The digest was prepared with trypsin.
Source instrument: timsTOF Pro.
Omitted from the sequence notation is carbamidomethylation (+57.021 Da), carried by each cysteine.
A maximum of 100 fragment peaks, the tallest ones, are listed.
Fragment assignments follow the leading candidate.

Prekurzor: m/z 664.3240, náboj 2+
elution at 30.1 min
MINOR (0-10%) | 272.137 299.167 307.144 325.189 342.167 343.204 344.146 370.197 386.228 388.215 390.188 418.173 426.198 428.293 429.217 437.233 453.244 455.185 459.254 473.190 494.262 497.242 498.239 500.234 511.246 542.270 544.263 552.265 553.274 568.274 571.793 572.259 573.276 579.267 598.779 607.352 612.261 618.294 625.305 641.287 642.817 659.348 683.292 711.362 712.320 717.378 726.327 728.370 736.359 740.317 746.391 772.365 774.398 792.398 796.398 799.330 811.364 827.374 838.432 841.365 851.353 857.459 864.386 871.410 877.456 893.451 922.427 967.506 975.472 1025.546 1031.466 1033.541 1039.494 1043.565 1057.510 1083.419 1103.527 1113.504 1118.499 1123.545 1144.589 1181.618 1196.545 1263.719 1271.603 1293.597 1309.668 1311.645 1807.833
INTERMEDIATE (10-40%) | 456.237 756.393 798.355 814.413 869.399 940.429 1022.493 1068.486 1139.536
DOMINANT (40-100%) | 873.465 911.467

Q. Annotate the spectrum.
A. 388.215 -> y4 | 459.254 -> y5 | 659.348 -> y7 | 756.393 -> y8 | 871.410 -> y9 | 344.146 -> b3 | 572.259 -> b5 | 798.355 -> b7 | 869.399 -> b8 | 940.429 -> b9 | 1068.486 -> b10 | 1139.536 -> b11 | 1196.545 -> b12 | 922.427 -> b9-H2O | 544.263 -> a5 | 473.190 -> internal-EDID | 568.274 -> internal-PEAAQA

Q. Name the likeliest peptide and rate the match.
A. VEDIDPEAAQAGL
ID confidence: 99%

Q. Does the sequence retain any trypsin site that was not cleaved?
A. No missed sites.

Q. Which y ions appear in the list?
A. y4, y5, y7, y8 and y9.

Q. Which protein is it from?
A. Flavohemoprotein (AM588_10007894, A0A0W8DFR4), residues 119 to 131; the same sequence is also encoded elsewhere (other genes: 1).

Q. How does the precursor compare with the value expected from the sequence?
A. Calc. m/z 664.3224, error +2.3 ppm.